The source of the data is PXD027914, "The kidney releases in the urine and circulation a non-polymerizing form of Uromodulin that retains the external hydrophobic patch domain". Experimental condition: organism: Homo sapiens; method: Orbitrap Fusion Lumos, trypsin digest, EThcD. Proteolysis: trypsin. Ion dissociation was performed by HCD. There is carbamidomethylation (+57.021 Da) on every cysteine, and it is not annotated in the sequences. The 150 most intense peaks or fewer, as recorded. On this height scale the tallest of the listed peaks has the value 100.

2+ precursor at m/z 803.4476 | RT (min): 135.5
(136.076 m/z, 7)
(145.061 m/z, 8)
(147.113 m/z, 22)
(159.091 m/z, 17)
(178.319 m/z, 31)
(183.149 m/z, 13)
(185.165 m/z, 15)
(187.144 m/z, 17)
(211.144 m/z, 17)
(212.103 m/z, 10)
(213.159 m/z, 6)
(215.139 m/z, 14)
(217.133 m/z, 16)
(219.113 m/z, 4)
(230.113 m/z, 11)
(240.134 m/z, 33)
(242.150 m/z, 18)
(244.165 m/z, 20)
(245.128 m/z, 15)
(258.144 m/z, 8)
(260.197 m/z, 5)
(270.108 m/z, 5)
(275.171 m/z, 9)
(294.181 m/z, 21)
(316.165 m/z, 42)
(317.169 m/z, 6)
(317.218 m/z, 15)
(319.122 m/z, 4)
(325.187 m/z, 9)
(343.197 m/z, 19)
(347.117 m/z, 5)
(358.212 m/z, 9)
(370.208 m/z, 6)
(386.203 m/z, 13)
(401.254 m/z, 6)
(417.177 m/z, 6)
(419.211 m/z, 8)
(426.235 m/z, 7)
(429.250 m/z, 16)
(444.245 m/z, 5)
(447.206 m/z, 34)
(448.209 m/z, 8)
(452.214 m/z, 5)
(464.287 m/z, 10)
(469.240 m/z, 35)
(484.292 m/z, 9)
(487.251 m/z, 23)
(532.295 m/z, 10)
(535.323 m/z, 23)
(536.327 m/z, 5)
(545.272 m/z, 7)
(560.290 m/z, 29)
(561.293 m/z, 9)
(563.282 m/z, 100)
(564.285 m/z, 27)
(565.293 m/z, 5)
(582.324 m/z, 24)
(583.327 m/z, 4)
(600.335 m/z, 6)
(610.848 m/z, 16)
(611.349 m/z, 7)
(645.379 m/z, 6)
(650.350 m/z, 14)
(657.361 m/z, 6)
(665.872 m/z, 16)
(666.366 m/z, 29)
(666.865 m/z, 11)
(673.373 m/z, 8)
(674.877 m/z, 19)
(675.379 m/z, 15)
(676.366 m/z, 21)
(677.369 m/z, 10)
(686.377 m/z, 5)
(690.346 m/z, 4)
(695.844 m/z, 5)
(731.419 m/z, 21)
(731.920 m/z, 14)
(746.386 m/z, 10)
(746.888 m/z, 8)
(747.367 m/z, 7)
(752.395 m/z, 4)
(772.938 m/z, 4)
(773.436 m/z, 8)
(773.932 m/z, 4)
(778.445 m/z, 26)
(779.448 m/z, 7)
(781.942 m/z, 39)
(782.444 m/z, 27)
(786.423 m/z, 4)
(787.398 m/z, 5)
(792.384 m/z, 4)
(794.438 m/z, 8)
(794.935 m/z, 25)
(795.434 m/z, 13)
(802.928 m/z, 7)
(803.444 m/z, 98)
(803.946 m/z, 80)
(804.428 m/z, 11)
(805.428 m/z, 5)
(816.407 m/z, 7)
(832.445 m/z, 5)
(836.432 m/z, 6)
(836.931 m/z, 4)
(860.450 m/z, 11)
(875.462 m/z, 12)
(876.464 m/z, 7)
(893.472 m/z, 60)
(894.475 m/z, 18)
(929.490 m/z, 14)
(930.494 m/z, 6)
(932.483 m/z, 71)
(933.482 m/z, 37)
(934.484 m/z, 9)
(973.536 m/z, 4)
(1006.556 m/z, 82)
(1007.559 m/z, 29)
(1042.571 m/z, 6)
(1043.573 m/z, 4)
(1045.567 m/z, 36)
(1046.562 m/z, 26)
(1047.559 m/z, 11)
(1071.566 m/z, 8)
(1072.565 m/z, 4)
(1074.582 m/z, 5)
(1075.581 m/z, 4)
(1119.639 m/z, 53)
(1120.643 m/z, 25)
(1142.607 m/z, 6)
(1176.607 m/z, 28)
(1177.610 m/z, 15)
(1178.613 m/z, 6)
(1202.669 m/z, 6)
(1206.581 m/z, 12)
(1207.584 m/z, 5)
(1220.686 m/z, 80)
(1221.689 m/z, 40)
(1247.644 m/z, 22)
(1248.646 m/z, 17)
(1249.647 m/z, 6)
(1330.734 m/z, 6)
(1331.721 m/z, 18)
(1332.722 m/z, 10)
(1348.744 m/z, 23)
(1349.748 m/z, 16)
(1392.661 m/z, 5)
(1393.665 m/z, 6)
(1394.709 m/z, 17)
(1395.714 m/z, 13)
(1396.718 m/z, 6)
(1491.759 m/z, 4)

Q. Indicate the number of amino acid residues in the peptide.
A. Peptide length = 14 residues.

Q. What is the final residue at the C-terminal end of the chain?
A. That is lysine (K).

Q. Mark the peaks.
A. 147.113 y1 +K, 260.197 y2 +L, 317.218 y3 +G, 464.287 y4 +F, 535.323 y5 +A, 650.350 y6 +D, 778.445 y7 +K, 893.472 y8 +D, 1006.556 y9 +I, 1119.639 y10 +L, 1220.686 y11 +T, 610.848 y11(2+), 1348.744 y12 +Q, 674.877 y12(2+), 731.419 y13(2+) +I, 145.061 b1 +(carb)-T, 258.144 b2 +I, 386.203 b3 +Q, 487.251 b4 +T, 600.335 b5 +L, 1071.566 b9, 1142.607 b10 +A, 875.462 y8-H2O, 1202.669 y11-H2O, 1330.734 y12-H2O, 1331.721 y12-NH3, 665.872 y12-H2O(2+), 666.366 y12-NH3(2+), 240.134 b2-H2O, 469.240 b4-H2O, 582.324 b5-H2O, 358.212 a3, 1043.573 a9, 794.438 precursor-H2O(2+), 794.935 precursor-NH3(2+), 803.444 precursor(2+), 187.144 int. TL-CO, 212.103 int. QT-H2O, 215.139 int. TL, 219.113 int. AF, 230.113 int. QT, 242.150 int. IQ, 325.187 int. IQT-H2O, 343.197 int. IQT, 536.327 y5 isotope, 583.327 b5-H2O isotope, 611.349 y11(2+) isotope, 666.865 y12-NH3(2+) isotope, 675.379 y12(2+) isotope, 731.920 y13(2+) isotope, 779.448 y7 isotope, 795.434 precursor-NH3(2+) isotope, 803.946 precursor(2+) isotope, 876.464 y8-H2O isotope, 894.475 y8 isotope, 1007.559 y9 isotope, 1072.565 b9 isotope, 1120.643 y10 isotope, 1221.689 y11 isotope, 1332.722 y12-NH3 isotope, 1349.748 y12 isotope

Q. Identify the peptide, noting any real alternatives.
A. (carb)-TIQTLIDKDAFGLK
Est. probability: 90%

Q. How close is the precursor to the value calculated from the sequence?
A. The calculated m/z comes out at 803.4460, for an error of +2.0 ppm.

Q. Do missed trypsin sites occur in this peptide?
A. Missed after K8; count 1.

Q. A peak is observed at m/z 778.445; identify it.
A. m/z 778.445 = y7; the last 7 residues (KDAFGLK), charge 1+.